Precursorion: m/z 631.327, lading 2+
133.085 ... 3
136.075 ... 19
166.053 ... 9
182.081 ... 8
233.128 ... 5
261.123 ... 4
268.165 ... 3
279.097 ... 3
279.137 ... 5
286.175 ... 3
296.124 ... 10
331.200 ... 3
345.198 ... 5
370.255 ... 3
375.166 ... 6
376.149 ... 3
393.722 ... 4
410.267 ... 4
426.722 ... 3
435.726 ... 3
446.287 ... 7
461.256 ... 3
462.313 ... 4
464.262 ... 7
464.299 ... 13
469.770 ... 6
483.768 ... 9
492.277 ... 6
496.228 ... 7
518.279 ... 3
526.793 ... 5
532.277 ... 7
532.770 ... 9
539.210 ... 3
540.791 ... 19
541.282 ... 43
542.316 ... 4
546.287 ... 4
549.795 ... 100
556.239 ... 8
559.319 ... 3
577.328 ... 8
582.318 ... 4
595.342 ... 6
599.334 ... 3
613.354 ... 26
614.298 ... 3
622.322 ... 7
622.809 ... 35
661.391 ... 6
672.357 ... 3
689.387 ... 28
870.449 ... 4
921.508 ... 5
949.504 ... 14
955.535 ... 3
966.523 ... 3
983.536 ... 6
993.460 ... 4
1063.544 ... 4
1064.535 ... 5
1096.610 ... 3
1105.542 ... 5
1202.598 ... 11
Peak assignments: y1 at 182.08; y2 at 296.12; y4 at 556.24; y8 at 1105.54; b7 at 966.52; b7^2 at 483.77; b8^2 at 540.79; y2-NH3 at 279.10; y4-NH3 at 539.21; b4-NH3 at 542.32; b5-NH3 at 689.39; b5-NH3^2 at 345.20; b6-NH3^2 at 393.72; b7-NH3 at 949.50; b8-NH3 at 1063.54; b8-NH3^2 at 532.28; precursor-H2O^2 at 622.32; precursor-NH3^2 at 622.81; PYN internal at 375.17; Imm-Y at 136.08
Sequence: RVRFFPYNY, high
Formula: C62H84N16O13
Calculated monoisotopic mass: 1260.6404 Da
Intensity explained: 35%
Organism: Homo sapiens
Observed mass: 1260.639 Da
Order not fixed by the main ion series: V2-F5, P6-Y7

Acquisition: Sample organism: Homo sapiens. The study tests how the acetonitrile concentration used to elute MHC class I ligands from C18 cartridges changes which ligands are recovered, including modified peptides and allele-specific ligands. Immunoprecipitated MHC eluates from one cell line lysate were split and eluted with 5%, 20%, 35%, 50% acetonitrile or a sequential mix. The data also support a new MHC class I ligand prediction algorithm. Recorded for this sample: strain: LP-1; material: cell line MHC class I immunopeptides; extract: sequential acetonitrile elution (mix). No protease step here; the peptides were measured undigested. Instrument used: Q Exactive. Fragmentation used: HCD.